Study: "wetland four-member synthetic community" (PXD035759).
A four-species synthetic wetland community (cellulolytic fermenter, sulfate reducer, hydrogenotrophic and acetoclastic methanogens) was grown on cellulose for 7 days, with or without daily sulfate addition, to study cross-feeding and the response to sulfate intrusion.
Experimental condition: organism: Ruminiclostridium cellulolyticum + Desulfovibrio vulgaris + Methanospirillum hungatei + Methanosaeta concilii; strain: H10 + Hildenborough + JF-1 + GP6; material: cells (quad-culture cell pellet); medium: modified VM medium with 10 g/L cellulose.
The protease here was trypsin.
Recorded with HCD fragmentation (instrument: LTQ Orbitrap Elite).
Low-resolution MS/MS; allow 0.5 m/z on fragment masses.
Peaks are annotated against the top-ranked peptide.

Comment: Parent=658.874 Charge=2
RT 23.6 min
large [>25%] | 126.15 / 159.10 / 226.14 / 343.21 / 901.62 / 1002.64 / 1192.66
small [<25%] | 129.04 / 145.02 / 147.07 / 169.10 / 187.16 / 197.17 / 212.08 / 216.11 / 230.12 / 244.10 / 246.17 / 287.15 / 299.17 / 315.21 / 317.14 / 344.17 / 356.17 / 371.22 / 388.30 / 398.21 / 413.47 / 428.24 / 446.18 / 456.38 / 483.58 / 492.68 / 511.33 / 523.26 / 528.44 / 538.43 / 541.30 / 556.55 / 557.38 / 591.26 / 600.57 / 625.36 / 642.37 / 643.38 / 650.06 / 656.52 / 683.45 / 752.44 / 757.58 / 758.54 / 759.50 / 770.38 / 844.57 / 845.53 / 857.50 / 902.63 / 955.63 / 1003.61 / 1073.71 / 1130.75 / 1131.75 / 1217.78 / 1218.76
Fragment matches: [(147.07, "y(1)"), (246.17, "y(2)"), (343.21, "y(3)"), (456.38, "y(4)"), (557.38, "y(5)"), (656.52, "y(6)"), (757.58, "y(7)"), (844.57, "y(8)"), (901.62, "y(9)"), (1002.64, "y(10)"), (1073.71, "y(11)"), (1130.75, "y(12)"), (1217.78, "y(13)"), (187.16, "b(2)"), (244.10, "b(3)"), (315.21, "b(4)"), (528.44, "y(11)-H2O²⁺"), (600.57, "y(13)-H2O²⁺"), (169.10, "b(2)-H2O"), (226.14, "b(3)-H2O"), (398.21, "b(5)-H2O"), (643.38, "b(8)-H2O"), (159.10, "a(2)"), (216.11, "a(3)"), (287.15, "a(4)"), (388.30, "a(5)"), (650.06, "p-H2O²⁺"), (758.54, "y(7) 13C"), (845.53, "y(8) 13C"), (902.63, "y(9) 13C"), (1003.61, "y(10) 13C"), (1131.75, "y(12) 13C"), (1218.76, "y(13) 13C")]
ID: VSGATGSTVTIPVK
Reliability: 99%
Molecular formula: C57H101N15O20
Matched intensity: 65%
Bonds covered: 13 of 13
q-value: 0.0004
Protein match: Cellulosome anchoring protein cohesin region (Ccel_0733, B8I7V5)
Protein's organism: Ruminiclostridium cellulolyticum